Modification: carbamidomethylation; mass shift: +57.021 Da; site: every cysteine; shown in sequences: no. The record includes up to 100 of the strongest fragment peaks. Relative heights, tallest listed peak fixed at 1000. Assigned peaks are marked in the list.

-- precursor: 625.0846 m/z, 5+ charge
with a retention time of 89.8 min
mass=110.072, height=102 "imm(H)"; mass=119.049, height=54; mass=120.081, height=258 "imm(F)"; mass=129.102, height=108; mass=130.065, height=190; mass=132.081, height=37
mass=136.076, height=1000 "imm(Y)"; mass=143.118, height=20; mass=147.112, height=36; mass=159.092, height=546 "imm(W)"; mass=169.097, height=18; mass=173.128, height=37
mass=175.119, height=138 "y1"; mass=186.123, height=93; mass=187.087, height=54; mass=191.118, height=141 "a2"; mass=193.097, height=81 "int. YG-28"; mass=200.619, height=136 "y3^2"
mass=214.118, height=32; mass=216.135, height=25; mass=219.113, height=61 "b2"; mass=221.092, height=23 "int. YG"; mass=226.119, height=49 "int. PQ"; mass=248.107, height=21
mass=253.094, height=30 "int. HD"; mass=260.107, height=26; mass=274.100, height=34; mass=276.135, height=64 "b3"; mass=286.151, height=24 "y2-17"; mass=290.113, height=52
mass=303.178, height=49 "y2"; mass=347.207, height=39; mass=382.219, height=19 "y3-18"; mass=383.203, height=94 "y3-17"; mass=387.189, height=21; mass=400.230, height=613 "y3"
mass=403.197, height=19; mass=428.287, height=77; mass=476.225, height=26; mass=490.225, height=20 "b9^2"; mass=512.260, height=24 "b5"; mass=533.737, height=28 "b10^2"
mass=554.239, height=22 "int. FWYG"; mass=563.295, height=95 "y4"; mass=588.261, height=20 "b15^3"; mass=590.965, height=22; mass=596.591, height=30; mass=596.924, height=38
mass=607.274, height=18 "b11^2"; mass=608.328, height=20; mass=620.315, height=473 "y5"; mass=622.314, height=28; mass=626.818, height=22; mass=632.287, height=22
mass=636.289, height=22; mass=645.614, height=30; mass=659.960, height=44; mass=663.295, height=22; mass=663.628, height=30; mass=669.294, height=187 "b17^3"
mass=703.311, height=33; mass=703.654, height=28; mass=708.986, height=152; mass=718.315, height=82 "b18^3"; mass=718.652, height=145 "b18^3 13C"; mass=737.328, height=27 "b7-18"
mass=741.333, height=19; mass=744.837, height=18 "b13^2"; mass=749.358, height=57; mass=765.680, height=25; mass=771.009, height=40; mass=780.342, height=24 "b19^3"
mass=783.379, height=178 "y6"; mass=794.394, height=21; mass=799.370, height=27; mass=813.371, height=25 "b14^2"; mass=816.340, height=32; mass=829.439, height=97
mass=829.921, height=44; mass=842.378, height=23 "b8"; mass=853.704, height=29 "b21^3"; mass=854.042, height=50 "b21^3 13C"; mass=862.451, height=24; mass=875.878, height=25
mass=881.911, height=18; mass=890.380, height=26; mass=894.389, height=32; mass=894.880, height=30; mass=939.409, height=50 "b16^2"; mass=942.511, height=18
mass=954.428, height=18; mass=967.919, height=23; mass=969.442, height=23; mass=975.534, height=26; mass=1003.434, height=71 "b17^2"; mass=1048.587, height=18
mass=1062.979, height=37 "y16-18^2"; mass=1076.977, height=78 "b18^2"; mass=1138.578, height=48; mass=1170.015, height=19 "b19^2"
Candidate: AFGVHDQSHSFQFHHDQFWYGYPQR
Posterior probability: 0.99
Formula: C146H185N41O38
Precursor mass error: +2.0 ppm
Explained intensity: 70%

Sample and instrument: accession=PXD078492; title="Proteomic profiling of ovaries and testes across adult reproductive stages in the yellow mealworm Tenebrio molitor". Species sampled: Tenebrio molitor. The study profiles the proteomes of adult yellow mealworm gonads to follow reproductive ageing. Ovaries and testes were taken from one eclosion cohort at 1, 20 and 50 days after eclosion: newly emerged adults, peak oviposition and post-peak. Gonad proteins digested to peptides; EASY-nLC 1200 with C18 trap and 15 cm analytical column, 120-min gradient, Q Exactive HF, data-dependent acquisition. The sample: material: ovary; time: 1 days post-eclosion. Proteolytic enzyme: trypsin. These are HCD spectra acquired on Q Exactive HF.